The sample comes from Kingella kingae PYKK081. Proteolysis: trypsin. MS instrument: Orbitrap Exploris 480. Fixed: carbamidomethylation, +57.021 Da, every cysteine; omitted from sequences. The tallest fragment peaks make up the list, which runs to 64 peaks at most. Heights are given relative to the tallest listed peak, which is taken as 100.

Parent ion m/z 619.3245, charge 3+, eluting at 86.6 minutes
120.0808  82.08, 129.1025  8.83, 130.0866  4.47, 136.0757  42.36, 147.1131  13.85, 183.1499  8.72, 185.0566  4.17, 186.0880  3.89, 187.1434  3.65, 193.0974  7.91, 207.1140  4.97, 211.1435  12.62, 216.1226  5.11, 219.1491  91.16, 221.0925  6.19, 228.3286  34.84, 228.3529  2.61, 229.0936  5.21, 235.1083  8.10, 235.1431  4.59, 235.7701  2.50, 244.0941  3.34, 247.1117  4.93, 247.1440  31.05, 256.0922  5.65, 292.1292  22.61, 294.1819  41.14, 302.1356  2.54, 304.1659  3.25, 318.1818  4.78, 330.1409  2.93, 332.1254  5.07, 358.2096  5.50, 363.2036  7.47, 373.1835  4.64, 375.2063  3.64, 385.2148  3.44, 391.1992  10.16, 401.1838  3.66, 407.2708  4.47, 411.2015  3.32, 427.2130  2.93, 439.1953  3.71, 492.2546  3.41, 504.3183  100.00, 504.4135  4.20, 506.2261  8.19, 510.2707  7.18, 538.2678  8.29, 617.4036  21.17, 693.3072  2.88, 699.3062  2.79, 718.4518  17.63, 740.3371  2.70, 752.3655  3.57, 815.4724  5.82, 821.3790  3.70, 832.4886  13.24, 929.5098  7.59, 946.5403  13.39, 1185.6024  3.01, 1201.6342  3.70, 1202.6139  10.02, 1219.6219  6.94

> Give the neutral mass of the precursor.
1854.952 Da, where the mass equals 3 times (m/z − 1.00728).

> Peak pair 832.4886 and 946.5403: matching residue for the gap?
The interval measures 114.0517 and matches asparagine (N), residue mass 114.0429.

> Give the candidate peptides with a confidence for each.
1. FVAGYVDSANNTLPIFK, firm

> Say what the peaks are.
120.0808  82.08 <imm. F>, 129.1025  8.83 <y1-H2O>, 130.0866  4.47 <y1-NH3>, 136.0757  42.36 <imm. Y>, 147.1131  13.85 <y1>, 183.1499  8.72 <internal-LP-CO>, 185.0566  4.17 <none>, 186.0880  3.89 <internal-AN>, 187.1434  3.65 <none>, 193.0974  7.91 <internal-GY-CO>, 207.1140  4.97 <none>, 211.1435  12.62 <internal-LP>, 216.1226  5.11 <none>, 219.1491  91.16 <a2>, 221.0925  6.19 <internal-GY>, 228.3286  34.84 <none>, 228.3529  2.61 <none>, 229.0936  5.21 <internal-NN>, 235.1083  8.10 <none>, 235.1431  4.59 <none>, 235.7701  2.50 <none>, 244.0941  3.34 <none>, 247.1117  4.93 <none>, 247.1440  31.05 <b2>, 256.0922  5.65 <none>, 292.1292  22.61 <internal-AGY>, 294.1819  41.14 <y2>, 302.1356  2.54 <internal-VDS>, 304.1659  3.25 <none>, 318.1818  4.78 <b3>, 330.1409  2.93 <internal-NNT>, 332.1254  5.07 <none>, 358.2096  5.50 <none>, 363.2036  7.47 <none>, 373.1835  4.64 <none>, 375.2063  3.64 <b4>, 385.2148  3.44 <none>, 391.1992  10.16 <internal-VAGY>, 401.1838  3.66 <none>, 407.2708  4.47 <y3>, 411.2015  3.32 <none>, 427.2130  2.93 <none>, 439.1953  3.71 <none>, 492.2546  3.41 <none>, 504.3183  100.00 <y4>, 504.4135  4.20 <none>, 506.2261  8.19 <none>, 510.2707  7.18 <a5>, 538.2678  8.29 <b5>, 617.4036  21.17 <y5>, 693.3072  2.88 <none>, 699.3062  2.79 <none>, 718.4518  17.63 <y6>, 740.3371  2.70 <none>, 752.3655  3.57 <b7>, 815.4724  5.82 <y7-NH3>, 821.3790  3.70 <b8-H2O>, 832.4886  13.24 <y7>, 929.5098  7.59 <y8-NH3>, 946.5403  13.39 <y8>, 1185.6024  3.01 <none>, 1201.6342  3.70 <y11-H2O>, 1202.6139  10.02 <y11-NH3>, 1219.6219  6.94 <y11>

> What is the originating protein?
PilC2 (pilC2, B6SE68), residues 1244 to 1260.

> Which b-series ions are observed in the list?
b2, b3, b4, b5 and b7.

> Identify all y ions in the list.
y1, y2, y3, y4, y5, y6, y7, y8 and y11.